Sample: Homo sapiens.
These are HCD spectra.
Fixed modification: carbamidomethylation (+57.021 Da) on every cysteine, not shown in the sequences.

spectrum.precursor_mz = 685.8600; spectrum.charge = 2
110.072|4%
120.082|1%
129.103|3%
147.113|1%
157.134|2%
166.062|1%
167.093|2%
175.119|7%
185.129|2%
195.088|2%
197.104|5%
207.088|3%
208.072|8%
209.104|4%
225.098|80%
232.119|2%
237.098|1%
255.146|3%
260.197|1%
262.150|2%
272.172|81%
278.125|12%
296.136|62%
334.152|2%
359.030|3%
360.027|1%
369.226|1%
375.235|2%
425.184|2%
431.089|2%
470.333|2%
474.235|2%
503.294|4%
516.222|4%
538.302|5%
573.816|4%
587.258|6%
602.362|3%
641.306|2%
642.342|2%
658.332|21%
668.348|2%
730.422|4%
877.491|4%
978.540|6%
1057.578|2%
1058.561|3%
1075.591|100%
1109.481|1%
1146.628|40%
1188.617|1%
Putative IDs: {"SHAPTFQVQSIR": "99%"}
Molecular formula: C60H95N19O18
Precursor error: -3.5 ppm
Explained intensity: 69%
Precursor neutral mass: 1369.705 Da
Stretches of unproven order: S10-I11
Peak assignments:
- y9, 1075.591
- b2, 225.098
- b3, 296.136
- y10, 1146.628
- b3-H2O, 278.125
- y1, 175.119
- y8, 978.540
- a2, 197.104
- y9²⁺, 538.302
- y7, 877.491
- y6, 730.422
- int(HA), 209.104
- y10²⁺, 573.816
- y4, 503.294
- imm(H), 110.072
- b2-H2O, 207.088
- y5, 602.362
- y9-NH3, 1058.561
- y3, 375.235
- y11²⁺, 642.342
- b6, 641.306
- y9-H2O, 1057.578
- int(PTFQ), 474.235
- imm(F), 120.082